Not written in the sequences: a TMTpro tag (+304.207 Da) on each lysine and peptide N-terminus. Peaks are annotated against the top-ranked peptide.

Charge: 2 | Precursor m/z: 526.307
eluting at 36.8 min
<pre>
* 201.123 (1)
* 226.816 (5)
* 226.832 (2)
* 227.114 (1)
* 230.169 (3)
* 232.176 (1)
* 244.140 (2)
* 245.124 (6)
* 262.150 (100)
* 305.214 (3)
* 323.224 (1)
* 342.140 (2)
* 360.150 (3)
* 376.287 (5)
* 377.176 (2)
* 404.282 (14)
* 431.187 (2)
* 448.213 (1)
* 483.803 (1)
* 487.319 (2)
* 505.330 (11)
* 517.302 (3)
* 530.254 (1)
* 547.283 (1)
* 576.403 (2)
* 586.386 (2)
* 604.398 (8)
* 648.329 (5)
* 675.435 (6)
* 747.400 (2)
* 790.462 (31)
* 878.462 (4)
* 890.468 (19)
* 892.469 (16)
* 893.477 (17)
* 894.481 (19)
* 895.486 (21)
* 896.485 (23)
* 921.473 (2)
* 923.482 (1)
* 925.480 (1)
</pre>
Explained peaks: y2 (262.15); b5 (790.46); b1 (404.28); b2 (505.33); b3 (604.40); y2-NH3 (245.12); b4 (675.44); a1 (376.29); y6 (648.33); intact tag (305.21); precursor-H2O++ (517.30); y3-NH3 (360.15); b3-H2O (586.39); y3 (377.18); y2-H2O (244.14); b2-H2O (487.32); y4-NH3 (431.19); a3 (576.40); y4 (448.21); y5 (547.28); TV internal (201.12); y5-NH3 (530.25)
Proposed sequence: VTVADSR
Match probability: 0.99
Chemical formula: C38[13C]7H79N11[15N]2O15
Monoisotopic mass: 1050.5994 Da
From protein: Small ribosomal subunit protein bS16 (rpsP, P62227)
Organism: Bdellovibrio bacteriovorus
Measured neutral mass: 1050.599 Da

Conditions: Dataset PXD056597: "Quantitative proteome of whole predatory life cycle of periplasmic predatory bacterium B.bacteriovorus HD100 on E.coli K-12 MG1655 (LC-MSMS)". Species: Bdellovibrio bacteriovorus HD100. Sample details: strain: HD100 and K-12 MG1655; material: cell pellet; genotype: wild type; medium: Ca/HEPES buffer. Enzymatic digestion was performed using trypsin. These spectra were measured on Orbitrap Fusion Lumos.